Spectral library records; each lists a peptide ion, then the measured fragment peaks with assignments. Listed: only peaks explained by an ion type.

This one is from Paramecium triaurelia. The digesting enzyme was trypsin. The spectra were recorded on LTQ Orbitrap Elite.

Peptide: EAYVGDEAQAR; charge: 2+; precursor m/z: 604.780
746.342|1000[y7] 136.076|528[immonium Y] 845.410|344[y8] 201.088|243[b2] 364.148|213[b3] 574.293|153[y5] 1008.471|124[y9] 689.321|108[y6]
346.139|106[b3-H2O] 173.092|94[a2] 183.076|73[b2-H2O] 263.139|54[internal YV] 175.119|52[y1] 246.155|29[y2] 374.213|28[y3] 102.055|23[a1]
272.124|16[internal VGD]
Confidence in the match: 0.99

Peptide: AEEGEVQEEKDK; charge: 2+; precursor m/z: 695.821
201.087|1000[b2] 173.092|758[a2] 1061.515|620[y9] 1190.557|609[y10] 875.447|408[y7] 776.382|337[y6] 330.130|198[b3] 262.139|198[y2]
516.190|194[b5] 519.274|162[y4] 1004.493|155[y8] 648.325|147[y5] 390.234|145[y3] 316.115|144[internal EEG] 102.054|137[immonium E] 147.113|124[y1]
1172.545|110[y10-H2O] 387.151|98[b4] 615.265|72[b6] 298.105|66[internal EEG-H2O] 488.201|62[a5] 187.072|59[internal EG] 130.085|51[y1-NH3] 259.093|32[internal EE]
302.137|29[a3]
Confidence in the match: 0.99